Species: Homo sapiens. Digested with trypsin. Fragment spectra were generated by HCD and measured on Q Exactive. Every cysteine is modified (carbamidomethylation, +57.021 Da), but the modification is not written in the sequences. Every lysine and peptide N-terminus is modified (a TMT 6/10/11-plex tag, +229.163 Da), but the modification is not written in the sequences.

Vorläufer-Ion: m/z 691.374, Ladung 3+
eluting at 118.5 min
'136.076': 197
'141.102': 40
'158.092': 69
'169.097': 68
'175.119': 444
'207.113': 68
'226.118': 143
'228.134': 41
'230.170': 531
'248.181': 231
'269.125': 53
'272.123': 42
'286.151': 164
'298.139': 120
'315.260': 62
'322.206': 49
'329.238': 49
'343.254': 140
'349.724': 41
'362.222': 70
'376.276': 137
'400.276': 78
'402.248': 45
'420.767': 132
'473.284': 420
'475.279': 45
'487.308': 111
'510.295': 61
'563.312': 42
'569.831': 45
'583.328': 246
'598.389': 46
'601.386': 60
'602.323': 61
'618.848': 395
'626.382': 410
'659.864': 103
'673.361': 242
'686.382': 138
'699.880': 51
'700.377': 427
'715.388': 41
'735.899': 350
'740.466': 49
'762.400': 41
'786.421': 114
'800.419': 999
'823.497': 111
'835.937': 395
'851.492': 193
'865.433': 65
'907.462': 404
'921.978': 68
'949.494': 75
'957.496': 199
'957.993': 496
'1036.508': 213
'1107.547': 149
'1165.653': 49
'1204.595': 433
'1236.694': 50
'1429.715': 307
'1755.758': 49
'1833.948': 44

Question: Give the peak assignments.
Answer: 136.08 immonium Y, 141.10 int(PA-CO), 158.09 y1-NH3, 169.10 int(PA), 175.12 y1, 226.12 int(PQ), 228.13 int(VQ), 230.17 whole tag, 272.12 int(AEA), 286.15 y2-NH3, 298.14 int(PAE), 315.26 a1, 322.21 b4(2+), 343.25 b1, 362.22 b5-NH3(2+), 400.28 b2, 402.25 y3, 473.28 y4, 487.31 b3, 510.30 b8-NH3(2+), 583.33 b9(2+), 602.32 y5, 618.85 b10(2+), 626.38 b4-NH3, 673.36 y6, 700.38 b11(2+), 735.90 b12(2+), 740.47 b5, 800.42 b13(2+), 835.94 b14(2+), 851.49 b6-NH3, 865.43 y16(2+), 907.46 y8, 949.49 b16(2+), 1036.51 y9, 1107.55 y10, 1165.65 b9, 1204.60 y11, 1236.69 b10, 1429.72 y13

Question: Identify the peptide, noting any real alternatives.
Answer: {"LGSRPQPAEAYAEAVQR": "secure, 99%"}

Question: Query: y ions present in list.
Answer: y1, y3, y4, y5, y6, y8, y9, y10, y11, y13 and y16.

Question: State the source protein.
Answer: E3 ubiquitin-protein ligase HECTD3 (HECTD3, Q5T447), residues 190 to 206.

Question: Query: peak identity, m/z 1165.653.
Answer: The m/z 1165.653 peak is b9, meaning the first 9 residues (LGSRPQPAE), charge 1+.

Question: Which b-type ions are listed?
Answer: b1, b2, b3, b4, b5, b9, b10, b11, b12, b13, b14 and b16.